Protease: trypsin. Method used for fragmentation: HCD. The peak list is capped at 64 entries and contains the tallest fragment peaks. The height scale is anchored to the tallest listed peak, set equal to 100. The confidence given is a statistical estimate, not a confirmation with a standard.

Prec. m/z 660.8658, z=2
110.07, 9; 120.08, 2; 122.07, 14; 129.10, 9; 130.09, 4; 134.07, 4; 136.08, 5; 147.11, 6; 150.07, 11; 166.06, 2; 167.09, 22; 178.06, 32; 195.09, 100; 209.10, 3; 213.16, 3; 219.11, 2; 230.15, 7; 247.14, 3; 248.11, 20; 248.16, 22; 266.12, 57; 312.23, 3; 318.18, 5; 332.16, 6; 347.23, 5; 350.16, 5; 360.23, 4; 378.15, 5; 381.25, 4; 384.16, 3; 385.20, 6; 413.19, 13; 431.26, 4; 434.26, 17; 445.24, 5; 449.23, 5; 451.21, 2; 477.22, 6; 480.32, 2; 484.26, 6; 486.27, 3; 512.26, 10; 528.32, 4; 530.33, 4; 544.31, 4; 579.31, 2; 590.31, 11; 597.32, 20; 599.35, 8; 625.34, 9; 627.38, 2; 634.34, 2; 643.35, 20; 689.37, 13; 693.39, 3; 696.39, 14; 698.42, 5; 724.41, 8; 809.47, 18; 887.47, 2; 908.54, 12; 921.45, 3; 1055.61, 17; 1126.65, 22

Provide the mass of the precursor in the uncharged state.
1319.717 Da, which is the difference m/z − 1.00728 multiplied by 2.

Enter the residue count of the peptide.
12 residues in total.

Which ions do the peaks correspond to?
mz,ion
195.09,b2+
266.12,b3+
248.16,y2+
167.09,a2+
1126.65,y10+
597.32,y5+
248.11,b3-H2O+
809.47,y7+
1055.61,y9+
434.26,y4+
696.39,y6+
413.19,b4+
908.54,y8+
512.26,b5+
129.10,y1-H2O+
110.07,immonium H
625.34,b6+
724.41,b7+
230.15,y2-H2O+
147.11,y1+
484.26,a5+
385.20,a4+
347.23,y3+
136.08,immonium Y
318.18,AFV internal
431.26,AFVL internal
130.09,y1-NH3+
360.23,FVL internal
213.16,VL internal
209.10,HA internal
312.23,VLV internal
247.14,FV internal
219.11,AF internal
887.47,b8+
579.31,y5-H2O+
120.08,immonium F
451.21,YSVT internal

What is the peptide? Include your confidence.
* GHAFVLVYSVTK (prob. 0.99)